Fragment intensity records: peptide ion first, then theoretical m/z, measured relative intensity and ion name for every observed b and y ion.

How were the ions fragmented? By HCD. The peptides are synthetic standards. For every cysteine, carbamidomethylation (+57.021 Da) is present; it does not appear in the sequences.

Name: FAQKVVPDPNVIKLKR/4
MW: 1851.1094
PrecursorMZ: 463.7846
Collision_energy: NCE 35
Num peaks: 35
175.119 11 y1
208.653 1 y3(2+)
219.113 9 b2
272.700 1 y4(2+)
287.671 3 b5(2+)
303.214 4 y2
329.242 2 y5(2+)
337.205 1 b6(2+)
347.171 9 b3
378.776 2 y6(2+)
393.912 8 y10(3+)
416.298 9 y3
435.798 8 y7(2+)
443.245 1 b8(2+)
475.266 8 b4
484.324 100 y8(2+)
491.771 1 b9(2+)
502.656 1 y13(3+)
541.838 10 y9(2+)
544.393 16 y4
569.021 1 y15(3+)
574.335 21 b5
590.364 21 y10(2+)
639.898 4 y11(2+)
657.477 17 y5
673.403 4 b6
689.432 1 y12(2+)
753.480 1 y13(2+)
756.545 7 y6
870.588 5 y7
885.483 1 b8
967.641 10 y8
1082.668 2 y9
1096.579 1 b10
1179.721 1 y10

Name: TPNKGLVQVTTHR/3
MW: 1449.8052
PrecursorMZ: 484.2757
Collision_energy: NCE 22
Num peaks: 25
175.119 10 y1
199.108 5 b2
207.116 2 y3(2+)
257.640 13 y4(2+)
307.174 19 y5(2+)
312.178 3 y2
355.713 17 b7(2+)
371.204 33 y6(2+)
413.226 28 y3
419.743 62 b8(2+)
420.738 17 y7(2+)
441.246 4 b4
469.277 42 b9(2+)
505.791 4 y9(2+)
514.273 100 y4
519.801 15 b10(2+)
570.325 3 b11(2+)
611.351 15 b6
613.342 75 y5
626.860 20 y11(2+)
675.386 16 y12(2+)
710.420 29 b7
741.400 32 y6
838.478 25 b8
937.547 4 b9

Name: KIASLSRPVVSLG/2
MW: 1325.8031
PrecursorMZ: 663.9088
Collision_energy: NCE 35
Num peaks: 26
189.123 9 y2
242.186 13 b2
276.155 3 y3
313.223 7 b3
364.227 1 y7(2+)
375.224 1 y4
378.740 1 b7(2+)
400.255 2 b4
427.266 1 b8(2+)
476.801 8 b9(2+)
513.340 2 b5
526.335 9 b10(2+)
569.851 16 b11(2+)
571.345 4 y6
600.372 1 b6
626.393 6 b12(2+)
727.446 4 y7
756.473 4 b7
814.478 18 y8
927.562 12 y9
952.594 3 b9
1014.594 29 y10
1051.662 6 b10
1085.631 100 y11
1138.694 5 b11
1198.715 30 y12

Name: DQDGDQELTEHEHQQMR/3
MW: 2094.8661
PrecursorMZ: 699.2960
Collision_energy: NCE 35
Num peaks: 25
175.119 28 y1
244.093 47 b2
306.159 8 y2
350.171 2 y5(2+)
359.120 7 b3
414.693 2 y6(2+)
416.141 7 b4
434.218 13 y3
483.222 22 y7(2+)
531.168 2 b5
547.743 8 y8(2+)
562.277 21 y4
598.267 25 y9(2+)
654.809 25 y10(2+)
699.336 100 y5
719.331 15 y11(2+)
783.360 9 y12(2+)
828.378 23 y6
840.873 6 y13(2+)
869.384 18 y14(2+)
926.898 19 y15(2+)
965.437 19 y7
1094.480 11 y8
1195.527 12 y9
1308.611 3 y10

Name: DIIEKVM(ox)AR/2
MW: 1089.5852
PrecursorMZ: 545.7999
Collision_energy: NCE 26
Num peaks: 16
175.119 5 y1
229.118 49 b2
246.156 3 y2
310.681 6 y5(2+)
342.202 20 b3
375.202 9 y6(2+)
393.191 11 y3
431.744 100 y7(2+)
471.245 9 b4
488.286 24 y8(2+)
492.260 36 y4
620.355 42 y5
698.408 6 b6
749.397 75 y6
862.482 45 y7
916.481 3 b8

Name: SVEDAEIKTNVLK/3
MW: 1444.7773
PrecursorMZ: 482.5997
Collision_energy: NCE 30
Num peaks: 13
147.113 26 y1
187.108 30 b2
260.197 15 y2
408.271 9 y7(2+)
508.311 32 y9(2+)
565.824 24 y10(2+)
574.356 18 y5
630.346 100 y11(2+)
679.880 6 y12(2+)
702.451 27 y6
815.535 18 y7
944.578 10 y8
1015.615 5 y9

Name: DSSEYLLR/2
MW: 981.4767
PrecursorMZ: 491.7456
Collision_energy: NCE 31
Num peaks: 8
175.119 32 y1
203.066 36 b2
288.203 23 y2
401.287 42 y3
419.141 11 b4
564.350 100 y4
693.393 52 y5
780.425 96 y6

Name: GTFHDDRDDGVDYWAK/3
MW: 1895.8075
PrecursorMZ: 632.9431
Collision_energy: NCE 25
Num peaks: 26
147.113 36 y1
159.076 9 b2
218.150 21 y2
404.229 8 y3
443.204 14 b4
472.696 16 b8(2+)
530.210 68 b9(2+)
558.231 35 b5
558.721 7 b10(2+)
567.293 45 y4
608.255 17 b11(2+)
612.786 20 y10(2+)
665.768 97 b12(2+)
670.299 84 y11(2+)
673.258 4 b6
682.320 13 y5
727.813 87 y12(2+)
747.300 52 b13(2+)
796.342 100 y13(2+)
838.409 37 y7
840.340 31 b14(2+)
869.876 59 y14(2+)
875.858 37 b15(2+)
953.436 13 y8
1330.529 3 b12
1493.593 3 b13

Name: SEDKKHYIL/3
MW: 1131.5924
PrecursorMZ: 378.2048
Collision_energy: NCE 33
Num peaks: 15
132.102 100 y1
217.082 50 b2
245.186 15 y2
332.109 17 b3
363.182 8 b6(2+)
401.253 5 y6(2+)
444.714 21 b7(2+)
458.766 7 y7(2+)
460.204 1 b4
501.256 5 b8(2+)
523.287 2 y8(2+)
545.308 5 y4
588.299 8 b5
725.358 2 b6
888.421 5 b7

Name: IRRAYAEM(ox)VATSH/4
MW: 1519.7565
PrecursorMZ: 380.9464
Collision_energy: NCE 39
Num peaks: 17
156.077 88 y1
213.650 6 b3(2+)
243.109 27 y2
249.169 5 b4(2+)
270.192 1 b2
330.701 13 b5(2+)
344.156 13 y3
366.219 30 b6(2+)
415.194 10 y4
426.294 1 b3
430.741 100 b7(2+)
497.331 1 b4
504.258 7 b8(2+)
514.262 2 y5
660.394 3 b5
731.431 2 b6
860.474 2 b7

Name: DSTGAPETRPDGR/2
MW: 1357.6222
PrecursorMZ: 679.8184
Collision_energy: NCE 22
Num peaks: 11
232.140 76 y2
351.188 3 y6(2+)
432.173 5 b5
444.220 3 y4
464.236 5 y8(2+)
578.789 3 y11(2+)
622.305 100 y12(2+)
658.268 4 b7
701.369 8 y6
915.417 4 b9
1127.496 46 b11

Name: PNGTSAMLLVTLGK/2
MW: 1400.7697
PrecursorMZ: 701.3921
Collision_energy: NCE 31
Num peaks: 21
147.113 28 y1
204.134 66 y2
212.103 92 b2
269.124 40 b3
317.218 45 y3
370.172 27 b4
418.266 100 y4
517.334 43 y5
528.241 4 b6
630.419 45 y6
659.282 6 b7
743.503 43 y7
772.366 28 b8
874.543 61 y8
885.450 22 b9
945.580 50 y9
984.518 5 b10
1032.612 82 y10
1133.660 24 y11
1190.681 64 y12
1304.724 43 y13

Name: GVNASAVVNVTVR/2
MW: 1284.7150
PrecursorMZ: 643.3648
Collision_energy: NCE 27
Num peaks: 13
157.097 20 b2
175.119 15 y1
271.140 39 b3
342.177 19 b4
375.235 45 y3
474.303 17 y4
500.246 17 b6
588.346 59 y5
687.415 83 y6
786.483 46 y7
857.520 63 y8
944.552 100 y9
1015.589 22 y10

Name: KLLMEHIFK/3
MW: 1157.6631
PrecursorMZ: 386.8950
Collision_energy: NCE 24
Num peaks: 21
147.113 25 y1
242.186 4 b2
272.666 29 y4(2+)
294.181 35 y2
337.187 3 y5(2+)
355.270 7 b3
376.710 22 b6(2+)
402.707 25 y6(2+)
407.265 35 y3
433.252 9 b7(2+)
459.249 83 y7(2+)
486.311 8 b4
506.786 8 b8(2+)
515.791 82 y8(2+)
544.324 27 y4
615.353 13 b5
673.367 44 y5
752.412 21 b6
804.407 100 y6
865.496 3 b7
917.491 24 y7